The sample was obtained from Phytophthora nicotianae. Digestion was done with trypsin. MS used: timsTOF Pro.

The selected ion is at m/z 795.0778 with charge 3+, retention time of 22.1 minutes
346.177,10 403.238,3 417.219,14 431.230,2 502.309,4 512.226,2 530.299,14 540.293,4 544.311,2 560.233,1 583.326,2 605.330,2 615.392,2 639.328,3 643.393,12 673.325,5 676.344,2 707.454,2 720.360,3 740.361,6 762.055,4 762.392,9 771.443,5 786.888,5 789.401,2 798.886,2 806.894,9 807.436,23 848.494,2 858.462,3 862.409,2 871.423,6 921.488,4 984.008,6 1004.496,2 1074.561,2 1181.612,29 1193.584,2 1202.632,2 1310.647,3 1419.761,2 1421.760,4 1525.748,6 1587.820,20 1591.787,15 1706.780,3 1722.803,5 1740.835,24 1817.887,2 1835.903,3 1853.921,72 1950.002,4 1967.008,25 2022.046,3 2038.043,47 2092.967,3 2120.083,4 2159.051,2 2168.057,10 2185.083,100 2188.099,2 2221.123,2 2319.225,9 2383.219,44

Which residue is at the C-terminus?
Lysine, written K.

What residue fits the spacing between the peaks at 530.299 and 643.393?
The observed gap, 113.094, agrees with the residue mass of leucine or isoleucine (L/I), 113.084.

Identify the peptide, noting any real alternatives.
VVM(ox)AILQSSQEPYNPAVHNAAK
Assignment confidence: secure

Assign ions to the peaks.
346.177: b_3 | 403.238: y_4 | 417.219: b_4 | 502.309: a_5 | 530.299: b_5 | 540.293: y_5 | 615.392: a_6 | 643.393: b_6 | 762.055: y_21³⁺ | 762.392: y_21³⁺ 13C | 771.443: b_7 | 789.401: prec-NH3³⁺ | 806.894: y_15²⁺ | 862.409: y_16-NH3²⁺ | 921.488: y_9 | 984.008: y_18²⁺ | 1181.612: y_11 | 1202.632: b_11 | 1310.647: y_12 | 1525.748: y_14 | 1722.803: y_16-H2O | 1740.835: y_16 | 1835.903: y_17-H2O | 1853.921: y_17 | 1950.002: y_18-NH3 | 1967.008: y_18 | 2038.043: y_19 | 2168.057: y_20-NH3 | 2185.083: y_20 | 2383.219: prec